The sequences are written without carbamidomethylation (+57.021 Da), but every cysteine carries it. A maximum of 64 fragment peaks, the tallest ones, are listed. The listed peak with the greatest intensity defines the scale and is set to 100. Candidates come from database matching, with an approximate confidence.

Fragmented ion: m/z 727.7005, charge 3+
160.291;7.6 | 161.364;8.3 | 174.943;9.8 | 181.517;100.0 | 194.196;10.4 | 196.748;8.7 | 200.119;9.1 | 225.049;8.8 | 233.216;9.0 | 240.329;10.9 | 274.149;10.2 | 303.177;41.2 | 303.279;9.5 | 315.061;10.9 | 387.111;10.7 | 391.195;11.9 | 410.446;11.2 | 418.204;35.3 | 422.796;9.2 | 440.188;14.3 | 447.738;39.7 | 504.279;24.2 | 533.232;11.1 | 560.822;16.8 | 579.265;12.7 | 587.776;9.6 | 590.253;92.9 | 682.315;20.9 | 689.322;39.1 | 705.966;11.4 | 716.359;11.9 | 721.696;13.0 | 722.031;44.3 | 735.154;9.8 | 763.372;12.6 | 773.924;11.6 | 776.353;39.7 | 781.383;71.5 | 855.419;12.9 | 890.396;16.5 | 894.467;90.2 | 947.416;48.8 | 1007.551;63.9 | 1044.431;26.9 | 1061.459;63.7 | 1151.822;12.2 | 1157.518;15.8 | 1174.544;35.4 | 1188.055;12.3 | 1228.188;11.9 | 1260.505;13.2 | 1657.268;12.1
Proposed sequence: SNHTLEVLILNGNSVGDDGAR [0.99]
Elemental formula: C90H149N29O34 | Calculated mass: 2180.0822 Da | Error: -1.1 ppm | Intensity explained: 71% | Cleavages seen: 14 of 20 | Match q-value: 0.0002 | Precursor neutral mass: 2180.080 Da
Peak labels:
m/z 303.177: y3+
m/z 391.195: b7++
m/z 418.204: y4+
m/z 440.188: b4+
m/z 447.738: b8++
m/z 504.279: b9++
m/z 533.232: y5+
m/z 560.822: b10++
m/z 579.265: y12-NH3++
m/z 587.776: y12++
m/z 590.253: y6+
m/z 682.315: b6+
m/z 689.322: y7+
m/z 721.696: p-H2O+++
m/z 722.031: p-NH3+++
m/z 763.372: b7-H2O+
m/z 776.353: y8+
m/z 781.383: b7+
m/z 890.396: y9+
m/z 894.467: b8+
m/z 947.416: y10+
m/z 1007.551: b9+
m/z 1044.431: y11-NH3+
m/z 1061.459: y11+
m/z 1157.518: y12-NH3+
m/z 1174.544: y12+

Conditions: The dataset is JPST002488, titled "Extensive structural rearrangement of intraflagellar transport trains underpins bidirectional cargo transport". Species: Chlamydomonas reinhardtii. Sample details: strain: CC-4422 (dhc1b-3, mt+); genotype: dhc1b-3 temperature-sensitive dynein-2 heavy chain mutant; material: cilia; treatment: 34 °C for 10 hours, in situ DSSO cross-linking; medium: Tris-acetate-phosphate (TAP); extract: DSSO cross-linked peptides, size exclusion chromatography fraction; fraction: SEC C4. For digestion, trypsin was used. Mass spectrometer: Orbitrap Eclipse.